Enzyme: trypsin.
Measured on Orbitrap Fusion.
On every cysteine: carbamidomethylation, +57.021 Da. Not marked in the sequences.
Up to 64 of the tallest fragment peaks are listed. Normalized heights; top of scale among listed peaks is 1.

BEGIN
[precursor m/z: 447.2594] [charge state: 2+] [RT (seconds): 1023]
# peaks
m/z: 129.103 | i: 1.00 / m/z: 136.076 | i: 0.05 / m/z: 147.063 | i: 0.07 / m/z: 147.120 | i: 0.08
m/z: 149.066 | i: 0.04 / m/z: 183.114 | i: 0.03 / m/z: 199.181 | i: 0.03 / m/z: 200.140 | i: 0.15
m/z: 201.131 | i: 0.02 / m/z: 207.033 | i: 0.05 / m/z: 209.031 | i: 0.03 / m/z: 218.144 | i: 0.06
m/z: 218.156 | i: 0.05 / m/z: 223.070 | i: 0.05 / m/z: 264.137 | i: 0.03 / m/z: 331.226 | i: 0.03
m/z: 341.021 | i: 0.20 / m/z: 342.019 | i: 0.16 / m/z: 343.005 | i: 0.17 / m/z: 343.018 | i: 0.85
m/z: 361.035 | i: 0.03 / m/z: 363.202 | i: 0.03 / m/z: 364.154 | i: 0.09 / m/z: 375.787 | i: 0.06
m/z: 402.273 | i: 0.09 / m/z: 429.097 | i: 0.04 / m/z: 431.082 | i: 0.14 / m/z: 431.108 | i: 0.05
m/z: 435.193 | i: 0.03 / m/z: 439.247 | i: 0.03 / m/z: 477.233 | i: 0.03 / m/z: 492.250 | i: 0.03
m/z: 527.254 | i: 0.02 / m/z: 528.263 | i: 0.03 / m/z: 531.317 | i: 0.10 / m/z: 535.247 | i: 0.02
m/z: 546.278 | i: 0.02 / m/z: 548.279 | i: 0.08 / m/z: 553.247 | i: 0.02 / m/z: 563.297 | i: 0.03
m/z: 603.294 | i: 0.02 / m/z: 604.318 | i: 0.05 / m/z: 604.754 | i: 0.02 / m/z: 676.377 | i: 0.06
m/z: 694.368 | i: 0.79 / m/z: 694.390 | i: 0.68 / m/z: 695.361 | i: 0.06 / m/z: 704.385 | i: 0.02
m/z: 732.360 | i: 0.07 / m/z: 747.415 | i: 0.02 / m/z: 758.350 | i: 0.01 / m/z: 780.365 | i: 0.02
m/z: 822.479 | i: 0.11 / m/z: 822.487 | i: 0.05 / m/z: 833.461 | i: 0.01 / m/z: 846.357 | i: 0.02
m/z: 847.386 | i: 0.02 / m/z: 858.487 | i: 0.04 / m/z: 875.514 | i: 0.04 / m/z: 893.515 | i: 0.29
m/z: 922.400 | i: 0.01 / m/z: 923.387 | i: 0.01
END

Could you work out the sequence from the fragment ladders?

Precursor m/z 447.2594 at 2+ works out to 892.504 Da neutral mass.

y series | from C-terminus | start H2O + H+ (19.018):
y(n) 402.273: +383.255 = an unresolved gap
y(n) 531.317: +129.044 = E
y(n) 694.368: +163.051 = Y
y(n) 822.479: +128.111 = K
How far from the last y ion to MH+? 71.03 = A

Start at 1.007 (a proton) and follow the b series from the N-terminus:
b2 200.140: +199.133 = perhaps A + K (order unknown)
b3 363.202: +163.062 = Y
b4 492.250: +129.048 = E
b6 676.377: +184.127 = perhaps A + L/I (order unknown)
b7 747.415: +71.038 = A
Last b -> MH+ - H2O (whole peptide): 128.09 = K

These steps get as far as AKYE[184.127 Da]AK, leaving the gaps open.

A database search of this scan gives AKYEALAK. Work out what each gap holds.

AL accounts for the 184.127 gap (calc. 184.121).
The peptide's calculated mass is 892.502 Da.

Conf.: 0.99
Explained peaks: y1-H2O (129.103); immonium Y (136.076); b2-NH3 (183.114); b2 (200.140); b3 (363.202); int YEA (364.154); y4 (402.273); int YEAL (477.233); b4 (492.250); y5 (531.317); b6 (676.377); y6 (694.368); b7 (747.415); y7 (822.479); precursor (893.515)